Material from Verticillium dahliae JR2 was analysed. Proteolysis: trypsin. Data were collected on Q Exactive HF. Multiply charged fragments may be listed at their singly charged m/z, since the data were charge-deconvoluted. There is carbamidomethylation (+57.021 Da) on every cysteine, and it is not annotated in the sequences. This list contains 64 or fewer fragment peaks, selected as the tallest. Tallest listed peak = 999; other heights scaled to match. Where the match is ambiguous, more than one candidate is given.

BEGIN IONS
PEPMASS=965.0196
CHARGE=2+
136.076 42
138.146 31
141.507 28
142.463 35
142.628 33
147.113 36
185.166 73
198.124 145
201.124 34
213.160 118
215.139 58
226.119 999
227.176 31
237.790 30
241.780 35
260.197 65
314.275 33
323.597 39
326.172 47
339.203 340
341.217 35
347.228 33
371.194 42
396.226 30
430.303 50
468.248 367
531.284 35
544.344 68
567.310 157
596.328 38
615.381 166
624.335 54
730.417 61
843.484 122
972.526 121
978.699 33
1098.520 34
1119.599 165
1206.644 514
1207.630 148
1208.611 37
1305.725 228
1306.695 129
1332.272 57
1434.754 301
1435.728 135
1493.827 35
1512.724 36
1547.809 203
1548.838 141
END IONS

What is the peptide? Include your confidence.
GVPQIEVSFELDANGILK (confidence 99%)

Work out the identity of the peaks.
147.113 [y1+], 260.197 [y2+], 339.203 [internal PQI], 371.194 [internal QIE], 430.303 [y4+], 468.248 [internal PQIE], 544.344 [y5+], 567.310 [internal PQIEV], 615.381 [y6+], 624.335 [b6+], 730.417 [y7+], 843.484 [y8+], 972.526 [y9+], 1119.599 [y10+], 1206.644 [y11+], 1305.725 [y12+], 1434.754 [y13+], 1547.809 [y14+]

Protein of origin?
Endoplasmic reticulum chaperone BiP (BJF96_g2761, A0AA44WLV1), residues 504 to 521; it is shared, with other genes numbering 1.

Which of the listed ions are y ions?
y1, y2, y4, y5, y6, y7, y8, y9, y10, y11, y12, y13 and y14.